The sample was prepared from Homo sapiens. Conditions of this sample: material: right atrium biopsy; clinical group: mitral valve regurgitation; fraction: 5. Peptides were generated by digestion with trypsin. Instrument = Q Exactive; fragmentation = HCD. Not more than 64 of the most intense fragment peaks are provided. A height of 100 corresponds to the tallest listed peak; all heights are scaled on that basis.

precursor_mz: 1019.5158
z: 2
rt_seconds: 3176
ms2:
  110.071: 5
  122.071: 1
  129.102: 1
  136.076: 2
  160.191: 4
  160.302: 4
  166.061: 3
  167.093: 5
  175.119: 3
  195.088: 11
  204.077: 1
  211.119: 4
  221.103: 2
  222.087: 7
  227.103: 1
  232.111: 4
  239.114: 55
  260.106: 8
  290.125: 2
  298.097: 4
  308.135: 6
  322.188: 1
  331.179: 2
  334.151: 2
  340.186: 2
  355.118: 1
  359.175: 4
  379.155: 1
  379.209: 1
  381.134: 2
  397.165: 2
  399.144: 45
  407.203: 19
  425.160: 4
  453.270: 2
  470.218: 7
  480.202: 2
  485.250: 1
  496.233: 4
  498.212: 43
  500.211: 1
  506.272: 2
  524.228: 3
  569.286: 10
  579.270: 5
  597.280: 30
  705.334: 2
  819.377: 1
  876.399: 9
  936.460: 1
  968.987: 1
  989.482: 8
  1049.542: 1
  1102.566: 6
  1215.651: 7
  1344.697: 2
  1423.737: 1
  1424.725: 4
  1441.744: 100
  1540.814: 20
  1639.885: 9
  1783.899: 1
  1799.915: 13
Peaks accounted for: 175.119 y1 +R | 322.188 y2 +F | 485.250 y3 +Y | 705.334 y5 +GY | 819.377 y6 +N | 876.399 y7 +G | 989.482 y8 +I | 1102.566 y9 +I | 1215.651 y10 +L | 1344.697 y11 +E | 1441.744 y12 +P | 1540.814 y13 +V | 1639.885 y14 +V | 1799.915 y15 +C(cam) | 968.987 y16(2+) +H | 239.114 b2 +TH | 399.144 b3 +C(cam) | 498.212 b4 +V | 597.280 b5 +V | 936.460 b8 +PEL | 1049.542 b9 +I | 1423.737 y12-H2O | 1424.725 y12-NH3 | 221.103 b2-H2O | 381.134 b3-H2O | 480.202 b4-H2O | 579.270 b5-H2O | 211.119 a2 | 470.218 a4 | 569.286 a5 | 227.103 internal PE | 232.111 internal C(cam)V-CO | 260.106 internal C(cam)V | 298.097 internal HC(cam) | 340.186 internal PEL | 359.175 internal C(cam)VV | 397.165 internal HC(cam)V | 453.270 internal PELI | 496.233 internal HC(cam)VV | 110.071 immonium H | 136.076 immonium Y
Plausible peptides:
1) THC(cam)VVPELIIGNGYYFR (99%)
Modifications: carbamidomethylation on C3
Elemental formula: C94H140N24O25S
Intensity explained: 84%
Organism: Homo sapiens
Neutral mass: 2037.017 Da
Order taken from the database: G13-Y14